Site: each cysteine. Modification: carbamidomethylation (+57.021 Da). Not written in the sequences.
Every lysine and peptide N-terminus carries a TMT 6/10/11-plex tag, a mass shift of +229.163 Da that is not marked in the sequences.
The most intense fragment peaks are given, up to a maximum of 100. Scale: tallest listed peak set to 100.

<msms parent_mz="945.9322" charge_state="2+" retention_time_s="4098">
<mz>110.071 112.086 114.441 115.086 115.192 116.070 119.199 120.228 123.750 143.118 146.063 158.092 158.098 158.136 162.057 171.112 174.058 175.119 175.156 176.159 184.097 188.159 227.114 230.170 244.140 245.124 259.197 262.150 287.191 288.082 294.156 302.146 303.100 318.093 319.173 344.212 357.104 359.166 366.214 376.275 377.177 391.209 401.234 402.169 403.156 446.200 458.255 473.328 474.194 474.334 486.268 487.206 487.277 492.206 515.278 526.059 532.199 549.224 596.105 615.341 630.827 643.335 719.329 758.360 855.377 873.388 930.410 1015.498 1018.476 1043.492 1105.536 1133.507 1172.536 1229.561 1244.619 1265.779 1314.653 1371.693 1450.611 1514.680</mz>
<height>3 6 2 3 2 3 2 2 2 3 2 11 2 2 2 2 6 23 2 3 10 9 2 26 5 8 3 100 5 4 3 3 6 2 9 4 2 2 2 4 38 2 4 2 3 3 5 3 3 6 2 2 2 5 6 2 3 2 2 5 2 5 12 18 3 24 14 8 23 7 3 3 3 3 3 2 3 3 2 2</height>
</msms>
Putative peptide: GGGGGQDN(deam)GLEGLGN(deam)DSR
Estimated probability: 0.99
Modified residues: deamidation on N8 and deamidation on N15 | Molecular formula: C71[13C]4H120N23[15N]O33 | Theoretical neutral mass: 1889.8554 Da | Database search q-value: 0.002 | Protein: U1 small nuclear ribonucleoprotein 70 kDa (SNRNP70, P08621) | Taxon: Homo sapiens | Measured neutral mass: 1889.850 Da | Stretches of unproven order: none
What each peak is: imm. R-NH3 (112.086), internal GL-CO (143.118), y1-NH3 (158.092), internal GL (171.112), y1 (175.119), whole tag (230.170), y2-H2O (244.140), y2-NH3 (245.124), a1 (259.197), y2 (262.150), b1 (287.191), internal DN(deam)G (288.082), internal N(deam)DS (318.093), b2 (344.212), y3-H2O (359.166), y3 (377.177), b3 (401.234), b4 (458.255), y4-H2O (474.194), y4 (492.206), b5 (515.278), y5-NH3 (532.199), y5 (549.224), a6 (615.341), b6 (643.335), y7 (719.329), b7 (758.360), b8-H2O (855.377), b8 (873.388), b9 (930.410), a10 (1015.498), y10 (1018.476), b10 (1043.492), y11 (1133.507), b11 (1172.536), b12 (1229.561), b15 (1514.680)

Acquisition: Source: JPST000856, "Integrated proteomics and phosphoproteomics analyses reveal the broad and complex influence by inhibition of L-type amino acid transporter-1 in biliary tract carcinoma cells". Sampled organism(s): Homo sapiens. Sample conditions: strain: KKU-213; material: biliary tract cancer cells; extract: whole proteome. The sample was digested using trypsin. The instrument was Q Exactive.